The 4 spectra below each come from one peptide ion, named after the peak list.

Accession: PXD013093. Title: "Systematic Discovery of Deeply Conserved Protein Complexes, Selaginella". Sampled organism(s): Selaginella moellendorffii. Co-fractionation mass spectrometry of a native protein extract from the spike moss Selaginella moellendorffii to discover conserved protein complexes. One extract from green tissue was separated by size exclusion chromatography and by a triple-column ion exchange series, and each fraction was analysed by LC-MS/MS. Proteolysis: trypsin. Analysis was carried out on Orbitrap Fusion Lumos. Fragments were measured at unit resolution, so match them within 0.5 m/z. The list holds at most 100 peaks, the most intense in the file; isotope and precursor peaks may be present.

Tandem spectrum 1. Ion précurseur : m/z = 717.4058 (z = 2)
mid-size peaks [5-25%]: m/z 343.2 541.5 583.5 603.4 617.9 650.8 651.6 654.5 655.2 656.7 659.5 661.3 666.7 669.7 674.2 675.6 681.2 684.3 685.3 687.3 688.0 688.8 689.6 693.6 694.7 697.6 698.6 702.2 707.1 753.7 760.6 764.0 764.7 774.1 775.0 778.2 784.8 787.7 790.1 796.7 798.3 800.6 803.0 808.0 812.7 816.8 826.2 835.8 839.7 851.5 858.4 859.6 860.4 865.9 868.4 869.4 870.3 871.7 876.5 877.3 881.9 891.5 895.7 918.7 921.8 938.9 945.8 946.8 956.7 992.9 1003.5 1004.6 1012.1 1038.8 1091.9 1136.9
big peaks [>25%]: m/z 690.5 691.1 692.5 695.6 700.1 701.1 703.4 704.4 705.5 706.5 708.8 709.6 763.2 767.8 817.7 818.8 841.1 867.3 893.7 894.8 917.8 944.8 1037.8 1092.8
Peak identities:
343.2,b3
705.5,b6
708.8,p-H2O++
800.6,b7-H2O
816.8,y8
917.8,b8
918.7,b8 isotope
944.8,y9
1091.9,y10
Ranking:
1) NDLFQSLVLSVAK, probable
Modifications: none
Matched intensity: 12%
Backbone bonds with an ion: 5 of 12
Order taken from the database: N1-L3, L7-V8, L9-K13

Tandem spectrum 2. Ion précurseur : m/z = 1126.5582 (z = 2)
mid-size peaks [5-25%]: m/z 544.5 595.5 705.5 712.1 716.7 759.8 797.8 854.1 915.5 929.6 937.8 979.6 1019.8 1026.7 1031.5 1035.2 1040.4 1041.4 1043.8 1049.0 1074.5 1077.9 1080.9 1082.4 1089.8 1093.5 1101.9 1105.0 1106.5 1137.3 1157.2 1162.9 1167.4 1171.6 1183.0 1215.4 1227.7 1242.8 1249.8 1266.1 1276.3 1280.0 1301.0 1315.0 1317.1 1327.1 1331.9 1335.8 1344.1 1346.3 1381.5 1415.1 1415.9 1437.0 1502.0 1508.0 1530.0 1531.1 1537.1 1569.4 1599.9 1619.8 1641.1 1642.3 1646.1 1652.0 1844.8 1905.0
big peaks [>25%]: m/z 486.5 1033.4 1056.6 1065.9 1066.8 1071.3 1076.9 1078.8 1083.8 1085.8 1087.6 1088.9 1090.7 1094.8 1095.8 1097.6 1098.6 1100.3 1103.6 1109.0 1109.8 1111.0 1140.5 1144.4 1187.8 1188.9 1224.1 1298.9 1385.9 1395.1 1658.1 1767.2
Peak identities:
486.5,y4
595.5,b6
705.5,b7-H2O
1019.8,y19++
1090.7,y10
1187.8,y11
1188.9,y11 isotope
1249.8,b12
1530.0,y14
1531.1,y14 isotope
1652.0,b16
1658.1,y15
Ranking:
1) ITGHSVQDVQPSSTVDDPEIK, confident
Modifications: none
Matched intensity: 15%
Backbone bonds with an ion: 8 of 20
Order taken from the database: I1-T2, G3-V6, D8-Q10, S13-D16, P18-K21

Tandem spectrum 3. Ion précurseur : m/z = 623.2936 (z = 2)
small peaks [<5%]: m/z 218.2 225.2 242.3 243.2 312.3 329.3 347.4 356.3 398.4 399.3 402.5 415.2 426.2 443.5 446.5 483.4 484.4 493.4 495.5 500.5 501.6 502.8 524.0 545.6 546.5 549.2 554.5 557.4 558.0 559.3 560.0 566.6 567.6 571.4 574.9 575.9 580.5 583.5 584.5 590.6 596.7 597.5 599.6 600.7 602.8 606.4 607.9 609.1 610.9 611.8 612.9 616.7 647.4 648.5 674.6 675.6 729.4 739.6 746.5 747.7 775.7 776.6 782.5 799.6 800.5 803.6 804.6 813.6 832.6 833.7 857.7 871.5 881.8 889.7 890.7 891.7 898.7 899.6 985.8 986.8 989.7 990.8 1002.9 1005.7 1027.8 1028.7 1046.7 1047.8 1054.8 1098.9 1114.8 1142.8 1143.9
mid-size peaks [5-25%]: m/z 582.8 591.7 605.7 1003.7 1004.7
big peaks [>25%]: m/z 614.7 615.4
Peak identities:
524.0,y9++
614.7,p-H2O++
647.4,y5
648.5,y5 isotope
803.6,y7
804.6,y7 isotope
Ranking:
1) QAGWGVM[+15.9949]TSHR, confident
Modifications: oxidation on M7
Matched intensity: 41%
Backbone bonds with an ion: 3 of 10
Order taken from the database: Q1-A2, G3-W4, G5-V6, M7-R11

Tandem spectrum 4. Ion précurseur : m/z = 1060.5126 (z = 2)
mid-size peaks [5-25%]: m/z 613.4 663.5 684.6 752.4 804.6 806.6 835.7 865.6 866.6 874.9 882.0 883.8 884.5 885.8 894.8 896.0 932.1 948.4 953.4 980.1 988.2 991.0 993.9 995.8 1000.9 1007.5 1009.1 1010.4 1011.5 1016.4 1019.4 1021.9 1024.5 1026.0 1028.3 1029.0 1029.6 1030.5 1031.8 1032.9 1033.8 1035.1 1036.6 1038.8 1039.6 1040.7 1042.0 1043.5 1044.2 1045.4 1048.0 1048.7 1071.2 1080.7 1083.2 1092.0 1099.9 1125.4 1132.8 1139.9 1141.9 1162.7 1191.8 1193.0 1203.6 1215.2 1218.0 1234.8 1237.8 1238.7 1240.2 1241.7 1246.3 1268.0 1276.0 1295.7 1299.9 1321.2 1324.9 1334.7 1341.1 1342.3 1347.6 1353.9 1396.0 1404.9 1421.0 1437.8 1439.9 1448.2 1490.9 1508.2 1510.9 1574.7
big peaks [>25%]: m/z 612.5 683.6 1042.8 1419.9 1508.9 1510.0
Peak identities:
612.5,y6
613.4,y6 isotope
663.5,b6-H2O
683.6,y7
684.6,y7 isotope
752.4,b7
883.8,y9
1139.9,y11
1237.8,b11
1238.7,b11 isotope
1268.0,y12
1324.9,b12
1419.9,b13-H2O
1421.0,b13-H2O isotope
1437.8,b13
1439.9,y14
1490.9,b14-H2O
1508.9,b14
1510.0,b14 isotope
Ranking:
1) [+42.0106]-M[+15.9949]M[+15.9949]ASSVATQQQSLAPTPAAR, probable
Modifications: acetylation on the N-terminus, oxidation on M1 and oxidation on M2
Matched intensity: 37%
Backbone bonds with an ion: 8 of 19
Source protein: PRA1 family protein (SELMODRAFT_158468, D8SQ65)
Taxon: Selaginella moellendorffii
Order taken from the database: M1-V6, P15-R20